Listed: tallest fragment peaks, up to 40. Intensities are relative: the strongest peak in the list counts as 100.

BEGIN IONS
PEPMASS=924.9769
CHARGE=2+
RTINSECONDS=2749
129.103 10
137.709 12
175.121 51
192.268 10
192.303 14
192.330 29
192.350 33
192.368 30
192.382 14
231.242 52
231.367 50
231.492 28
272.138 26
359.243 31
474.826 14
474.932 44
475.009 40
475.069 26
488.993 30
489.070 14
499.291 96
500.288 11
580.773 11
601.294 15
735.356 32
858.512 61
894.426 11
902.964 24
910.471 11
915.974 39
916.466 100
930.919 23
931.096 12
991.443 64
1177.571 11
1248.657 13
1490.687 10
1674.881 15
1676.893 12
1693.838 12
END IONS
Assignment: RDTVETSSDSVIAEIAR
Probability: 0.90
Modified residues: none
Theoretical neutral mass: 1847.9225 Da
Cleavages seen: 5 of 16
Order taken from the database: R1-D2, T3-E5, T6-D9, S10-E14, I15-A16
What each peak is:
ion	m/z
y1	175.121
b2	272.138
y3	359.243
b5	601.294
y8	858.512
prec-H2O^2	915.974
prec-NH3^2	916.466
b9	991.443
y12	1248.657

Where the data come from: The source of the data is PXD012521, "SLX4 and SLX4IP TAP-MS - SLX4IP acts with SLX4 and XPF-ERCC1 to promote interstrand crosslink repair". Material from Homo sapiens was analysed. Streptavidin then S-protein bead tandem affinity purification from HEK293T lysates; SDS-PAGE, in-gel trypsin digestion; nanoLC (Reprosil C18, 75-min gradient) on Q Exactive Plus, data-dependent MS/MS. Conditions of this sample: strain: HEK293T; material: cells; genotype: stable expression of C-terminal SFB-tagged SLX4IP; treatment: mitomycin C; dose: 100 ng/ml; time: 24 h; extract: tandem affinity purification (streptavidin and S-protein beads). Protein digestion was performed with trypsin. These are HCD spectra.